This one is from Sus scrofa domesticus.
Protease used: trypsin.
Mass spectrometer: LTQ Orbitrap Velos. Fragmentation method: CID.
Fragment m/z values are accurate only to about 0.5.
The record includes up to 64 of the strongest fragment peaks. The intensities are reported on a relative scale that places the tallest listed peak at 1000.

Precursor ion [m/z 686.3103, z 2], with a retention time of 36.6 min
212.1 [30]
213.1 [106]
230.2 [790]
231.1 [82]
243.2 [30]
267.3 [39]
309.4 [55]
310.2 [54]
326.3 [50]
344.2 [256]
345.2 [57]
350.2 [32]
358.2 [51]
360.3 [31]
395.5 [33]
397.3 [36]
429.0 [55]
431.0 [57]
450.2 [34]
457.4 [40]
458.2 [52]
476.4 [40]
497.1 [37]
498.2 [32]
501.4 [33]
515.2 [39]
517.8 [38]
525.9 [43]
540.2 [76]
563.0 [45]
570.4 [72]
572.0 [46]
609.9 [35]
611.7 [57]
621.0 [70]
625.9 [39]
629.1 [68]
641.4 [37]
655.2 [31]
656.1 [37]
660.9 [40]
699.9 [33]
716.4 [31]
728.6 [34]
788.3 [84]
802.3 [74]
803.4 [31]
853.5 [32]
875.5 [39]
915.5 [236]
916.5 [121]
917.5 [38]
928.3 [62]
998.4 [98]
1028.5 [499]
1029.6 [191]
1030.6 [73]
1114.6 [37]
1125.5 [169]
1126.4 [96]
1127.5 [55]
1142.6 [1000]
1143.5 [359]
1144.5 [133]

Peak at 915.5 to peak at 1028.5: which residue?
That is a gap of 113.0, so it matches leucine or isoleucine (L/I) (residue mass 113.1).

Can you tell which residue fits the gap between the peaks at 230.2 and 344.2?
The step is 114.0; asparagine (N) has residue mass 114.0 and matches it.

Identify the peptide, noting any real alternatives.
C[Carbamidomethyl]HVSC[Carbamidomethyl]SALLNPN
Confidence in the match: near certain, 99%

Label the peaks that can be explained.
230.2 y2, 344.2 y3, 457.4 y4, 570.4 y5, 641.4 y6, 397.3 b3, 802.3 b7, 915.5 b8, 1028.5 b9, 1142.6 b10, 212.1 y2-H2O, 213.1 y2-NH3, 326.3 y3-H2O, 1125.5 b10-NH3, 1114.6 a10, 803.4 b7 iso1, 916.5 b8 iso1, 1029.6 b9 iso1, 1126.4 b10-NH3 iso1, 1143.5 b10 iso1